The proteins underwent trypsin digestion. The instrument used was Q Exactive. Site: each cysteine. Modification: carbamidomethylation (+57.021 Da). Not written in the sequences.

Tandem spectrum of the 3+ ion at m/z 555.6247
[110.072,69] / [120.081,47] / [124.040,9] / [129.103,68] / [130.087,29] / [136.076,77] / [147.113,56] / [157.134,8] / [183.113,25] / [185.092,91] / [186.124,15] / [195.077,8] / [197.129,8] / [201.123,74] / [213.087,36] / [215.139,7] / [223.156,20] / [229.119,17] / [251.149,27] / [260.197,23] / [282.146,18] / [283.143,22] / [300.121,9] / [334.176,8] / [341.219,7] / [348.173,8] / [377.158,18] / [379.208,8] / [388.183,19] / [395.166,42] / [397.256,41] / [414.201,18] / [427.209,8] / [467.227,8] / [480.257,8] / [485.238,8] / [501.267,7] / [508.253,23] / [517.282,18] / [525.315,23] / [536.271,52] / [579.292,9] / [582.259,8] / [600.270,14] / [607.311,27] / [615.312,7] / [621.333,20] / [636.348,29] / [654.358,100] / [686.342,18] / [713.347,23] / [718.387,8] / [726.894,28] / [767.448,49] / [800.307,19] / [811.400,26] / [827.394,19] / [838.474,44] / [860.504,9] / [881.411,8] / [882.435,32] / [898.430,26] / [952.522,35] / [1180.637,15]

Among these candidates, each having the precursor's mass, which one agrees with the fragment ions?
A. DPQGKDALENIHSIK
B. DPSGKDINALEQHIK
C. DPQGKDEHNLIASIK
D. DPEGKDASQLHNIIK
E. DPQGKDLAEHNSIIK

(B)
A count of matched b and y ions gives 4 for A, 18 for B, 4 for C, 4 for D and 4 for E.

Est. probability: 99%
Ions assigned: y1 +K at 147.113, y2 +I at 260.197, y3 +H at 397.256, y4 +Q at 525.315, y5 +E at 654.358, y6 +L at 767.448, y7 +A at 838.474, y8 +N at 952.522, y10 +DI at 1180.637, y13++ +SGK at 726.894, y14+++ +P at 517.282, b2 +DP at 213.087, b3 +S at 300.121, b5 +GK at 485.238, b6 +D at 600.270, b7 +I at 713.347, b8 +N at 827.394, b8++ at 414.201, b9 +A at 898.430, y1-H2O at 129.103, y1-NH3 at 130.087, y5-H2O at 636.348, y13-NH3++ at 718.387, b2-H2O at 195.077, b5-H2O at 467.227, b6-H2O at 582.259, b7-H2O++ at 348.173, b9-NH3 at 881.411, a2 at 185.092, int. GK at 186.124, int. HI-CO at 223.156, int. HI at 251.149, int. EQH-H2O at 377.158, int. QHI at 379.208, int. SGKD at 388.183, int. EQH at 395.166, int. LEQH at 508.253, imm H at 110.072
Likely co-fragmented peptide: EVAGFAPYEK, 2+, precursor 555.78. Ions: b2 at 229.119, y4 at 536.271, y5 at 607.311, y7 at 811.400, y8 at 882.435